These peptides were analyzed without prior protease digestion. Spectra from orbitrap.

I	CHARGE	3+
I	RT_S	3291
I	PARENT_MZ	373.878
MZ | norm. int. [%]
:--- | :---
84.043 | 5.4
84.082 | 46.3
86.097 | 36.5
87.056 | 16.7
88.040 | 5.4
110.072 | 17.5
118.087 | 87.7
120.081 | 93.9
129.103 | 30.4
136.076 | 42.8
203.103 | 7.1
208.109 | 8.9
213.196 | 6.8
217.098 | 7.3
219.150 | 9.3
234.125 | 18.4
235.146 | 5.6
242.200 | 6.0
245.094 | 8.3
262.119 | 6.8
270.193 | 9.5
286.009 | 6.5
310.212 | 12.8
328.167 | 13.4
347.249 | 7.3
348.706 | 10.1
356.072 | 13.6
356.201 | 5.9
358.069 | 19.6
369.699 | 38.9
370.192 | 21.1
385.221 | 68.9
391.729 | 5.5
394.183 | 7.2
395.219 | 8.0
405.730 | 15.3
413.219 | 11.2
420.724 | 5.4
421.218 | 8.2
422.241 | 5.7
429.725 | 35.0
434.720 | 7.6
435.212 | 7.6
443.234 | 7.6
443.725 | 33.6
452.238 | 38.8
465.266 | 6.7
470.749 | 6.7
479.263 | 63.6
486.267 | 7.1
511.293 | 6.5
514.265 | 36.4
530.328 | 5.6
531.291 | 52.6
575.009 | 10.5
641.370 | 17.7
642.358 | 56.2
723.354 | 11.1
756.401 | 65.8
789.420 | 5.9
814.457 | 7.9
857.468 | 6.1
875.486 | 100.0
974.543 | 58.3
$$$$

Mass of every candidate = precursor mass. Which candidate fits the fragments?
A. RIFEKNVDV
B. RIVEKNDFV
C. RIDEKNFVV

C, which is RIDEKNFVV.

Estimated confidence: 0.99
Fragment assignments:
84.04: imm E-H2O
84.08: imm K-NH3
86.10: imm L/I
87.06: imm N
88.04: imm D
118.09: y1
120.08: imm F
234.13: internal-NF-CO
242.20: a2
262.12: internal-NF
270.19: b2
369.70: b6-H2O^2+
370.19: b6-NH3^2+
385.22: b3
443.23: b7-H2O^2+
443.73: b7-NH3^2+
452.24: b7^2+
486.27: a4
514.27: b4
642.36: b5
756.40: b6